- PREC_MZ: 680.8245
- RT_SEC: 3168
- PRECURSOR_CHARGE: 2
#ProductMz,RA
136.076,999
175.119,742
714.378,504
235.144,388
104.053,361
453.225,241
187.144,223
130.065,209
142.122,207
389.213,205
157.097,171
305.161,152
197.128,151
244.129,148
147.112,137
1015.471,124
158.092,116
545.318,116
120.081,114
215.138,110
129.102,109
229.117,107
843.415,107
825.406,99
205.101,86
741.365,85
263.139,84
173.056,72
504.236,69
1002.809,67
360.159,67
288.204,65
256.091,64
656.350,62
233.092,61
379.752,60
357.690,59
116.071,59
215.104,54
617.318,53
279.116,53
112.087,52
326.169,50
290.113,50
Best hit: ITMGDEPIDVDR [99%]
Calculated mass: 1359.6340 Da | Mass error: +0.3 ppm | Matched intensity: 47% | Backbone bonds with an ion: 8 of 11 | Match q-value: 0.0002 | Protein match: ATP-dependent helicase/nuclease subunit A (addA, A0A0B6APM8) | Residues: 51-62 | Taxon: Priestia megaterium | Neutral mass: 1359.634 Da
Annotated peaks:
- immonium M, 104.053
- immonium R-NH3, 112.087
- y1-NH3, 158.092
- int. GD, 173.056
- y1, 175.119
- a2, 187.144
- b2-H2O, 197.128
- int. DV, 215.104
- b2, 215.138
- int. ID, 229.117
- int. TMG, 290.113
- int. PID, 326.169
- y6++, 357.690
- y3, 389.213
- y4, 504.236
- y5, 617.318
- y6, 714.378
- y7-H2O, 825.406
- y7, 843.415
- y9, 1015.471

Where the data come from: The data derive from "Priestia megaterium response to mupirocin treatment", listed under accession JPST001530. Sample from Priestia megaterium NBRC 15308 = ATCC 14581. The enzyme used for digestion was trypsin. Analysis was carried out on Q Exactive.